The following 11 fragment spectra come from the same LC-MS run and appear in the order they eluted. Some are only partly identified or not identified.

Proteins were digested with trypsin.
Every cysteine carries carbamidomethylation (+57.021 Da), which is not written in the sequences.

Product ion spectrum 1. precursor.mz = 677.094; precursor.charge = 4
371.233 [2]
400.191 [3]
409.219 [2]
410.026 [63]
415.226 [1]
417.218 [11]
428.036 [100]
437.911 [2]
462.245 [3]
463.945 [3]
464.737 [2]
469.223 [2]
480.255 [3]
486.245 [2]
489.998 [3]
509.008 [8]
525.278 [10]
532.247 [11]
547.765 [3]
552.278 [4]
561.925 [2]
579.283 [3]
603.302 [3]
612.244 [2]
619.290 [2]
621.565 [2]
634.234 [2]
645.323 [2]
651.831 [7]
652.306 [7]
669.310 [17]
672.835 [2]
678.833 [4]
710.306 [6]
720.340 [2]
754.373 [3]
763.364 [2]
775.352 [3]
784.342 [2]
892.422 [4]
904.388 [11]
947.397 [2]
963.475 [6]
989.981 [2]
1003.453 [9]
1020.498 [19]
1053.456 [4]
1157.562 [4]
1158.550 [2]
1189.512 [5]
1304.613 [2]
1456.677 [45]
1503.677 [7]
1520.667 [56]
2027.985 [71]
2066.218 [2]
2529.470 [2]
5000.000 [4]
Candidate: KHNLPHNSLNFVFHGGSGSSAQEIK 0.90
Annotated peaks:
- y10, 963.475
- y11, 1020.498
- y12, 1157.562
- y12++, 579.283
- y13, 1304.613
- y19++, 989.981
- b8++, 464.737
- b11++, 651.831
- y3-H2O, 371.233
- y11-NH3, 1003.453
- p-NH3++++, 672.835

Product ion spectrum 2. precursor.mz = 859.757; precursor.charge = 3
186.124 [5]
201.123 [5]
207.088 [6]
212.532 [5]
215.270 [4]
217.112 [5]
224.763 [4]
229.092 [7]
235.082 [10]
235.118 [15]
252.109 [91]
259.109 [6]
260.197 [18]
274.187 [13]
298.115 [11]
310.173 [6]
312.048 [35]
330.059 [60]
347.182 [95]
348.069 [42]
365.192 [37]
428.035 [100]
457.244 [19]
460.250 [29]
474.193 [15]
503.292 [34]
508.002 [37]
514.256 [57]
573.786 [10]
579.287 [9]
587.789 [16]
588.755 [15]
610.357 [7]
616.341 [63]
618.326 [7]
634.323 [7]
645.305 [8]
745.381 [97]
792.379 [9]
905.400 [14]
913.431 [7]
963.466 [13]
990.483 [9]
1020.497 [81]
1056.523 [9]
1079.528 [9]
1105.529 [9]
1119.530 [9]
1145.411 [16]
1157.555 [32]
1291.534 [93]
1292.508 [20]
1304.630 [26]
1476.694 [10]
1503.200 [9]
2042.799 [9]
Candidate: HNLPHNSLNFVFHGGSGSSAQEIK 0.90
Annotated peaks:
- y2, 260.197
- y10, 963.466
- y11, 1020.497
- y12, 1157.555
- y12++, 579.287
- y13, 1304.630
- b2, 252.109
- b3, 365.192
- b8++, 457.244
- b9++, 514.256
- b10++, 587.789
- y7-NH3, 745.381
- b2-NH3, 235.082
- b3-H2O, 347.182
- internal-SL, 201.123
- internal-PH, 235.118

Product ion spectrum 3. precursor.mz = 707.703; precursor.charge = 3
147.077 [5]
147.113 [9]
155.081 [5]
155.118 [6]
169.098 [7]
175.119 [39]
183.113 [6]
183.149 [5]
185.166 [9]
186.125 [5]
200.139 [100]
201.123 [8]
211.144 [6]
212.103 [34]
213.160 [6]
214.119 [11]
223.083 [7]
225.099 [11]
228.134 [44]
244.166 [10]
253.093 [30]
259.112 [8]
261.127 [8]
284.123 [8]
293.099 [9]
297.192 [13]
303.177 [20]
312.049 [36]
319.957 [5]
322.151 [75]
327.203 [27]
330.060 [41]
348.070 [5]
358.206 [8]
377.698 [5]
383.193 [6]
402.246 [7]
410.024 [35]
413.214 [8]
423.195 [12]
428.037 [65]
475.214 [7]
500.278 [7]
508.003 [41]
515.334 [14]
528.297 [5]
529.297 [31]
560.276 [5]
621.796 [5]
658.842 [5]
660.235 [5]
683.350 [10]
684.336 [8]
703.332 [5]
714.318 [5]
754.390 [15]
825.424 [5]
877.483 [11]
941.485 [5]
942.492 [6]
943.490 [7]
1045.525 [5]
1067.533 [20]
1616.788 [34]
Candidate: RAESAPAAAAGGGIPGM[Oxidation]LPWPK 0.90
Annotated peaks:
- y1, 147.113
- y2, 244.166
- y8, 941.485
- b7, 683.350
- b8, 754.390
- b8++, 377.698
- b9, 825.424
- b9++, 413.214
- b13, 1067.533
- b16-H2O++, 658.842
- y8 13C, 942.492
- y8 13C2, 943.490

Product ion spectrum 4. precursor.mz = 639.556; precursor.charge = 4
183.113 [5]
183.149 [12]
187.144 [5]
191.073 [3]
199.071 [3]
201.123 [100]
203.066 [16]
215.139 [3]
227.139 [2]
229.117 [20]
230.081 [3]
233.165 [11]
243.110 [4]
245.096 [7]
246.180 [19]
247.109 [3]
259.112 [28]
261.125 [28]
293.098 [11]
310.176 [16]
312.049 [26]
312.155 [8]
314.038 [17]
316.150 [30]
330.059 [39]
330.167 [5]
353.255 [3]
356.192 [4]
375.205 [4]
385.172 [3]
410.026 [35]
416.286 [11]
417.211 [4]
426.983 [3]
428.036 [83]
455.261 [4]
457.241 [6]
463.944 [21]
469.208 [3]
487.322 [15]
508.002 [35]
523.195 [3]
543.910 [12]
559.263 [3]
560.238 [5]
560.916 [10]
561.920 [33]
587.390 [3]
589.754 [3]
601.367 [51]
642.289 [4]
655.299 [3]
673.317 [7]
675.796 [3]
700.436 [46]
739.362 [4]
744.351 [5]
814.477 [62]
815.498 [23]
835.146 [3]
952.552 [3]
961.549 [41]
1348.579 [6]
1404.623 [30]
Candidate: no peptide assigned

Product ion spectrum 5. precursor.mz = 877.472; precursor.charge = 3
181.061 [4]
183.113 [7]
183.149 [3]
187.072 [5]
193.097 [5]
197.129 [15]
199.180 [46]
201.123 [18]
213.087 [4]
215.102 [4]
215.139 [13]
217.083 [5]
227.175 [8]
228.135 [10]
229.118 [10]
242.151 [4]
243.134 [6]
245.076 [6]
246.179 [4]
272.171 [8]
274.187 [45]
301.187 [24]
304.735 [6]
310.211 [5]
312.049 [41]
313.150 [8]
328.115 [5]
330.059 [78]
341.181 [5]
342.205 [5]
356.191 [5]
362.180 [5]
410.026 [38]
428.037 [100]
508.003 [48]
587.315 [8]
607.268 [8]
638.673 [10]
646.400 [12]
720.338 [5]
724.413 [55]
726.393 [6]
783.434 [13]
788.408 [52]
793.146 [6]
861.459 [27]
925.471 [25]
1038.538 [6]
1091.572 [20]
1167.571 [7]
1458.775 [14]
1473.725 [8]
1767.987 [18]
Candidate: LIDETGVAPVINQIELHPLM[Oxidation]QQR 0.90
Annotated peaks:
- y6, 788.408
- y7, 925.471
- y8, 1038.538
- y9, 1167.571
- b2, 227.175
- b3, 342.205
- y6-CH4SO, 724.413
- y12-CH4SO, 1458.775
- y15-CH4SO, 1767.987
- b20-H2O++, 1091.572
- a2, 199.180

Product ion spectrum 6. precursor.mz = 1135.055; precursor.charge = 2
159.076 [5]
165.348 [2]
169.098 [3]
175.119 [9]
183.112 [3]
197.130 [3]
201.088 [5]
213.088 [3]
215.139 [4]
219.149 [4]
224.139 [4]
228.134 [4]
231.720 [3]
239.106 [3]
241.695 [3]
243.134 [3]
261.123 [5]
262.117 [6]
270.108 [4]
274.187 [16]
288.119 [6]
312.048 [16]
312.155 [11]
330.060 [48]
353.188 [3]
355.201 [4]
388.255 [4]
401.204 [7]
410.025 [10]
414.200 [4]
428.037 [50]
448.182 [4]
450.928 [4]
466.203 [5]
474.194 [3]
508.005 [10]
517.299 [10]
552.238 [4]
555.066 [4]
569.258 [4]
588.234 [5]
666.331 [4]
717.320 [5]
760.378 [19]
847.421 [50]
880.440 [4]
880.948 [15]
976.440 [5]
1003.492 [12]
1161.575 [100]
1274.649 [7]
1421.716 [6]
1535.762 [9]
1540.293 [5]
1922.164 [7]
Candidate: ELSAEGFNFIGTGVSGGEEGALK 0.99
Annotated peaks:
- y4, 388.255
- y5, 517.299
- y8, 760.378
- y9, 847.421
- y11, 1003.492
- y13, 1161.575
- y14, 1274.649
- y15, 1421.716
- y16, 1535.762
- b2, 243.134
- b4, 401.204
- b3-H2O, 312.155
- b6-H2O, 569.258
- a2, 215.139
- internal-SA, 159.076
- internal-AE, 201.088
- internal-FN, 262.117
- internal-SAE-H2O, 270.108
- internal-SAE, 288.119
- internal-EGFN, 448.182

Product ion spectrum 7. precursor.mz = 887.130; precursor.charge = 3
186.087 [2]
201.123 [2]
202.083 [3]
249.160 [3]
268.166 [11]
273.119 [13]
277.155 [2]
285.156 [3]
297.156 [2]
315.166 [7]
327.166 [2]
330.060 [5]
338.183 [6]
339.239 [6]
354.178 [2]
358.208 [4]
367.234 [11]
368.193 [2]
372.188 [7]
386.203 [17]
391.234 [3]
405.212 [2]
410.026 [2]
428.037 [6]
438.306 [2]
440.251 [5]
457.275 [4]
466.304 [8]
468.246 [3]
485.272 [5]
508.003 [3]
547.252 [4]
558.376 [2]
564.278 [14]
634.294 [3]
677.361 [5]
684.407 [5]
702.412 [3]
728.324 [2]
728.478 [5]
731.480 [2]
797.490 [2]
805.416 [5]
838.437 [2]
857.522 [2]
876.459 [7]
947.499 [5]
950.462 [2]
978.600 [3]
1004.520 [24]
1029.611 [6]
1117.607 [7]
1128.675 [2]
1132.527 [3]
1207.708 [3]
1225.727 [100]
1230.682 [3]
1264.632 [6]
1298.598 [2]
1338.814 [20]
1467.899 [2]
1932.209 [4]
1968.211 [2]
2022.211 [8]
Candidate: LYQPQDATTNPSLILGAAQIPEYR 0.99
Annotated peaks:
- y2, 338.183
- y4, 564.278
- y5, 677.361
- y6, 805.416
- y7, 876.459
- y8, 947.499
- y9, 1004.520
- y10, 1117.607
- y11, 1230.682
- b2, 277.155
- b3, 405.212
- b10, 1132.527
- y4-NH3, 547.252
- y23-H2O++, 1264.632
- b6-NH3, 728.324
- b12-H2O, 1298.598
- a2, 249.160
- internal-QPQ, 354.178
- internal-QIPE, 468.246

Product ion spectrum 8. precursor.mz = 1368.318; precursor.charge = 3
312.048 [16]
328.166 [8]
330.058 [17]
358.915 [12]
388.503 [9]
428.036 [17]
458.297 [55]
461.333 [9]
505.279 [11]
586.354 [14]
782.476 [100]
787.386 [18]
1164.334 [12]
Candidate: YSMPVPM[Oxidation]MNIINGGEHADNNVDIQEFM[Oxidation]IQPVGAPTLK 0.10 or YSMPVPMM[Oxidation]NIINGGEHADNNVDIQEFM[Oxidation]IQPVGAPTLK 0.10 or YSMPVPM[Oxidation]M[Oxidation]NIINGGEHADNNVDIQEFMIQPVGAPTLK 0.10 or YSM[Oxidation]PVPMMNIINGGEHADNNVDIQEFM[Oxidation]IQPVGAPTLK 0.10
Annotated peaks, assuming the first:
- y4, 458.297
- y6, 586.354
- y8, 782.476
- internal-MPV, 328.166

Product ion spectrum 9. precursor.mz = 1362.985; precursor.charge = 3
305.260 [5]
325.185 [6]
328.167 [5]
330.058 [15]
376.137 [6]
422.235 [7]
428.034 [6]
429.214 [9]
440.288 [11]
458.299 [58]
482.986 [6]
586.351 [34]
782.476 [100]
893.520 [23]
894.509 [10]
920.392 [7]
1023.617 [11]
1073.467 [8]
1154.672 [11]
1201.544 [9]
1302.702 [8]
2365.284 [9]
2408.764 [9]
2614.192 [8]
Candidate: YSMPVPM[Oxidation]MNIINGGEHADNNVDIQEFMIQPVGAPTLK 0.25 or YSMPVPMM[Oxidation]NIINGGEHADNNVDIQEFMIQPVGAPTLK 0.20 or YSM[Oxidation]PVPMMNIINGGEHADNNVDIQEFMIQPVGAPTLK 0.10
Annotated peaks, assuming the first:
- y4, 458.299
- y6, 586.351
- y8, 782.476
- y10, 1023.617
- y11, 1154.672
- y4-H2O, 440.288
- y9-NH3, 893.520
- internal-QPV, 325.185
- internal-MPV, 328.167
- internal-PM[Oxidation]M, 376.137

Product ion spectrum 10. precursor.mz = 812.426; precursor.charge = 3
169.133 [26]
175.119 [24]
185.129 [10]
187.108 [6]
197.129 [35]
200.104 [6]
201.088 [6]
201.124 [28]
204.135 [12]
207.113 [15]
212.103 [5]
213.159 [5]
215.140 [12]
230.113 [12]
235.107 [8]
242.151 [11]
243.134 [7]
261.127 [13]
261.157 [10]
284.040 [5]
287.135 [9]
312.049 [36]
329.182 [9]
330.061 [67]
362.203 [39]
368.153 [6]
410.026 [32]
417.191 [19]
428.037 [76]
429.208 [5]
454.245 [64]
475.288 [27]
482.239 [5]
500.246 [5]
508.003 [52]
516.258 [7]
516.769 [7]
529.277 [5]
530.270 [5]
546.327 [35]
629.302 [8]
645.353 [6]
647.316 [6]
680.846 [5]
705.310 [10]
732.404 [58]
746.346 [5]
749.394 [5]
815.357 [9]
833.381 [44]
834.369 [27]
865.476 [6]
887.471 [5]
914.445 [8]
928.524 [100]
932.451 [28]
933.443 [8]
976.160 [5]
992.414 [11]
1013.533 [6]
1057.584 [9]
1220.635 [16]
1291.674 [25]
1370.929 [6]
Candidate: TQGAAAFEGVVIAYEPVWAIGTGK 0.99
Annotated peaks:
- y2, 204.135
- y4, 362.203
- y5, 475.288
- y6, 546.327
- y7, 732.404
- y9, 928.524
- y10, 1057.584
- y11, 1220.635
- y12, 1291.674
- b2, 230.113
- b3, 287.135
- b5, 429.208
- b6, 500.246
- b7, 647.316
- b9, 833.381
- b10, 932.451
- y2-NH3, 187.108
- b2-H2O, 212.103
- b6-H2O, 482.239
- b7-H2O, 629.302
- b10-H2O, 914.445
- internal-PV-CO, 169.133
- internal-IA, 185.129
- internal-PV, 197.129
- internal-GAA, 200.104
- internal-AY-CO, 207.113
- internal-VI, 213.159
- internal-AY, 235.107
- internal-AIG, 242.151
- internal-IGTG, 329.182
- internal-PVWA, 454.245

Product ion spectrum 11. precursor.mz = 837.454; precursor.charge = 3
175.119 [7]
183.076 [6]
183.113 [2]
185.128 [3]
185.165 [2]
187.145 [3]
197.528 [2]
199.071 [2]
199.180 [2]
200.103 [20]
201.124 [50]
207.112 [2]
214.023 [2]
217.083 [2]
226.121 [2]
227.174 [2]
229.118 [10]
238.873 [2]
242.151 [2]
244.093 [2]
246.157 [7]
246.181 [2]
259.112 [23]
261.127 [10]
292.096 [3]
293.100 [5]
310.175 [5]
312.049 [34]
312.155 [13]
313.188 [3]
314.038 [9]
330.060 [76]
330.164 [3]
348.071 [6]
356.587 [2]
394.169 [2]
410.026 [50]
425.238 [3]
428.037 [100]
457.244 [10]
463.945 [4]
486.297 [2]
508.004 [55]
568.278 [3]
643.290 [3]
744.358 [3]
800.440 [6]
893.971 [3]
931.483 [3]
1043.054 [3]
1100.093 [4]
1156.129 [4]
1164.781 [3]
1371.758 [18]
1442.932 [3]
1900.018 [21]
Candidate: AQLLADLADLDLLSEEELLNRR 0.90
Annotated peaks:
- y1, 175.119
- y11, 1371.758
- y13++, 800.440
- y18++, 1043.054
- y20++, 1156.129
- b2, 200.103
- b3, 313.188
- b2-NH3, 183.076